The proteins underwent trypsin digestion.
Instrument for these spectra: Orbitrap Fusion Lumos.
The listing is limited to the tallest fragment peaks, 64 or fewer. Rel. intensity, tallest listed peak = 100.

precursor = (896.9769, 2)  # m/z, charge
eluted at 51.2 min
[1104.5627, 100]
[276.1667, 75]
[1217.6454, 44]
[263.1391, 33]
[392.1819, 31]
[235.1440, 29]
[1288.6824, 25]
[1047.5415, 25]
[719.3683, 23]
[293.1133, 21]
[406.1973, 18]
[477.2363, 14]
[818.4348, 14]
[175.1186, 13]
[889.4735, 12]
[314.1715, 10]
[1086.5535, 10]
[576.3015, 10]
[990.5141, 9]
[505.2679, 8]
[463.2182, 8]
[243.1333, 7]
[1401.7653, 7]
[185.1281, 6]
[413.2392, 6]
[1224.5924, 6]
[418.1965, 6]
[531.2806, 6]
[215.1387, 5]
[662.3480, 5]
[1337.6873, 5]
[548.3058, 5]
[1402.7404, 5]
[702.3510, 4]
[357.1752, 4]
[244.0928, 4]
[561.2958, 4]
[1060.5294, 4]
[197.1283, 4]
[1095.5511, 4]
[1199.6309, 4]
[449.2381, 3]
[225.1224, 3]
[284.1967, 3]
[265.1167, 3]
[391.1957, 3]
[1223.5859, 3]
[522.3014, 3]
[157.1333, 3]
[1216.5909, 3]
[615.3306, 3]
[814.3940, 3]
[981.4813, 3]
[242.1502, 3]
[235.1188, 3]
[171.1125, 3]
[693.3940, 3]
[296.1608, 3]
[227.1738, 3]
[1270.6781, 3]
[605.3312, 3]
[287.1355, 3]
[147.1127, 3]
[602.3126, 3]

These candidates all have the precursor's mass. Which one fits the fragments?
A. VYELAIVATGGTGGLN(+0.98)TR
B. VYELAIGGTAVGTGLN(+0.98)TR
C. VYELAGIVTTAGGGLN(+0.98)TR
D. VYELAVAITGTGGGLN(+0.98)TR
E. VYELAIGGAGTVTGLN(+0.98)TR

B
Ion types: b and y; matched: 14 for A, 18 for B, 13 for C, 13 for D and 16 for E.

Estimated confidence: 0.99
Peak annotations: 1104.5627 (y12), 276.1667 (y2), 1217.6454 (y13), 263.1391 (b2), 392.1819 (b3), 235.1440 (a2), 1288.6824 (y14), 1047.5415 (y11), 719.3683 (y7), 293.1133 (int YE), 406.1973 (int YEL), 477.2363 (int YELA), 818.4348 (y8), 175.1186 (y1), 889.4735 (y9), 314.1715 (int ELA), 1086.5535 (y12-H2O), 576.3015 (b5), 990.5141 (y10), 505.2679 (b4), 243.1333 (int EL), 1401.7653 (y15), 185.1281 (int LA), 215.1387 (int EL-CO), 662.3480 (y6), 548.3058 (a5), 561.2958 (y5), 1199.6309 (y13-H2O), 225.1224 (int EL-H2O), 265.1167 (int YE-CO), 391.1957 (y3), 157.1333 (int LA-CO), 242.1502 (int AIG), 171.1125 (int IG), 296.1608 (int ELA-H2O), 1270.6781 (y14-H2O), 287.1355 (int GGTA)